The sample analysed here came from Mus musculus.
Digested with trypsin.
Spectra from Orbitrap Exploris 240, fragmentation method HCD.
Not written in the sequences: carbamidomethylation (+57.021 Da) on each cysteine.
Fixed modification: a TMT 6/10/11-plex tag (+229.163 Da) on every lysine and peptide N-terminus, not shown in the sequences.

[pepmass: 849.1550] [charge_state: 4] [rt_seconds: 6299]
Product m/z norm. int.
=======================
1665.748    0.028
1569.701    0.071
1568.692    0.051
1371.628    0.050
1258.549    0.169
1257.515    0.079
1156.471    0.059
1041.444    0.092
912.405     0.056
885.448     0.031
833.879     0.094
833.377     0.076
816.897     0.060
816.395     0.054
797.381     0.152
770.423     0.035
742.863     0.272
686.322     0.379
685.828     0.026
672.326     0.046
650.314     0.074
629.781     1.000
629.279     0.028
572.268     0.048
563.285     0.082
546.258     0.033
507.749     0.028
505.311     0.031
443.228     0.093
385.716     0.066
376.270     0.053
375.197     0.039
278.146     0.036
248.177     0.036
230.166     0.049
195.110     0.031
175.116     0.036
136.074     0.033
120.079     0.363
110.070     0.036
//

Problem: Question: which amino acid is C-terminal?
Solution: It is arginine (R).

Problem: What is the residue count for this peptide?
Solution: A total of 28 residues.

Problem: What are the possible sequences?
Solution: RTPADDEEDILFPPPTLTDEDFSPFGSR (0.99)

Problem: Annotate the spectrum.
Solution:
- imm. F, 120.079
- y1, 175.116
- internal PP, 195.110
- whole tag, 230.166
- b5++, 385.716
- b6++, 443.228
- b7++, 507.749
- y5-NH3, 546.258
- y5, 563.285
- b8++, 572.268
- b9++, 629.781
- y6, 650.314
- b10++, 686.322
- b11++, 742.863
- b5, 770.423
- y7, 797.381
- b12++, 816.395
- b12++ M+1, 816.897
- y15++, 833.377
- y15++ M+1, 833.879
- b6, 885.448
- y8, 912.405
- y9, 1041.444
- y10, 1156.471
- y11, 1257.515
- b9, 1258.549
- b10, 1371.628
- y14, 1568.692
- y14 M+1, 1569.701
- y15, 1665.748

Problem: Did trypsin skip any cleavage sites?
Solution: 1 skipped, after R1.